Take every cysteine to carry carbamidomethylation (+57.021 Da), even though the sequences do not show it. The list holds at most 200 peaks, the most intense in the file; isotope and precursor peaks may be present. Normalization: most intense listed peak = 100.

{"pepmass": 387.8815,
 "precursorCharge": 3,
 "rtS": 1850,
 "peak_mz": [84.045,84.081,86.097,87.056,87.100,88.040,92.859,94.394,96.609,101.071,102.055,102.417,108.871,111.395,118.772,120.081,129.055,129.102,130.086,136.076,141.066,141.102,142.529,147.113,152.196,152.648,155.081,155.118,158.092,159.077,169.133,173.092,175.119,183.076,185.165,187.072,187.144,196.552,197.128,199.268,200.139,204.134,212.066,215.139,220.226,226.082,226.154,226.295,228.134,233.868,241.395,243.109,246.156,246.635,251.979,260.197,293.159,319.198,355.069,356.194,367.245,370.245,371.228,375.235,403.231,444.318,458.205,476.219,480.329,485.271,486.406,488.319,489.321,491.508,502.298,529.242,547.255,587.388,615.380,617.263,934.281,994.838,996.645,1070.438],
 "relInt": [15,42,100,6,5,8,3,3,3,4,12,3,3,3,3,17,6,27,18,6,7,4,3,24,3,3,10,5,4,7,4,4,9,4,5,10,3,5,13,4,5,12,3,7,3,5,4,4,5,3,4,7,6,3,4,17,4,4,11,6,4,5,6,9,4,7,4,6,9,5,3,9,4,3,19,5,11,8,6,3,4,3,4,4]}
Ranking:
1. KMESALNQLK [almost certain, 99%]
PTMs: none | Chemical formula: C49H88N14O16S | Backbone bonds with an ion: 5 of 9 | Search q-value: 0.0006 | Protein's organism: Sparus aurata | Precursor neutral mass: 1160.623 Da
Matched peaks: 84.045: immonium E-H2O; 84.081: immonium K-NH3; 86.097: immonium L/I; 87.056: immonium N; 87.100: immonium L/I iso1; 101.071: immonium Q; 102.055: immonium E; 129.102: y1-H2O; 130.086: y1-NH3; 147.113: y1; 260.197: y2; 356.194: int. LNQ; 370.245: y3-H2O; 371.228: y3-NH3; 458.205: b4-H2O; 476.219: b4; 485.271: y4-NH3; 502.298: y4; 529.242: b5-H2O; 547.255: b5; 615.380: y5

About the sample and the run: Sample organism: Sparus aurata. Conditions of this sample: material: liver; trial: overcrowding; time: 54 days. Proteolysis: trypsin. The instrument was Q Exactive.